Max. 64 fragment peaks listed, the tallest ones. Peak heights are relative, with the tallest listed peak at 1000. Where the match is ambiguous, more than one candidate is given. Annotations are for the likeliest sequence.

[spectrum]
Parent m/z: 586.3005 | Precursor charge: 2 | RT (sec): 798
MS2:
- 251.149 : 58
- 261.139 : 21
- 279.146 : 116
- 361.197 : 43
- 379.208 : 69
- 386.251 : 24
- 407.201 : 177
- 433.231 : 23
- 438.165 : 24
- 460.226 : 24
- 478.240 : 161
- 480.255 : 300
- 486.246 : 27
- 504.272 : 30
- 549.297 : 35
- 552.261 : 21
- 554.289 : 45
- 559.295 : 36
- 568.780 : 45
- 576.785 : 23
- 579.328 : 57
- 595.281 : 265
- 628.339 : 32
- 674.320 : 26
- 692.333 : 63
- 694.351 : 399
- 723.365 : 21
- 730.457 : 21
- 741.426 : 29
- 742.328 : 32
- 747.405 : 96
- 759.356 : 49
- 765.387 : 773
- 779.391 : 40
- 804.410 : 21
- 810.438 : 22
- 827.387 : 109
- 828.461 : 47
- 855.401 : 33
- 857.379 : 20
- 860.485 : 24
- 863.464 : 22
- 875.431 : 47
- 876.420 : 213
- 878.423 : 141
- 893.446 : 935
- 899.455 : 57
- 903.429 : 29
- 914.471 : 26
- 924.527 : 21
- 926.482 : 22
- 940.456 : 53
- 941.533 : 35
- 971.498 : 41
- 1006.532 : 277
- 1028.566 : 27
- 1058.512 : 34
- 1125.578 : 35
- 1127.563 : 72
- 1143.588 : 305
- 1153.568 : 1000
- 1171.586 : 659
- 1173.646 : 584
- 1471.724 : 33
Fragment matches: 480.255 = y4 | 595.281 = y5 +D | 694.351 = y6 +V | 765.387 = y7 +A | 893.446 = y8 +Q | 1006.532 = y9 +L | 279.146 = b2 +(fo)-HL | 407.201 = b3 +Q | 478.240 = b4 +A | 692.333 = b6 +VD | 855.401 = b7 +Y | 875.431 = y8-H2O | 876.420 = y8-NH3 | 261.139 = b2-H2O | 460.226 = b4-H2O | 559.295 = b5-H2O | 674.320 = b6-H2O | 251.149 = a2 | 379.208 = a3 | 1171.586 = prec
Top hit: (fo)-HLQAVDYAAR
Match confidence: 0.80
Precursor neutral mass: 1170.586 Da

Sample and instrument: The sample originates from Mus musculus. Sample details: extract: BONCAT-labelled protein enrichment (DBCO beads). The proteins underwent trypsin digestion. The mass spectrometer was timsTOF Pro.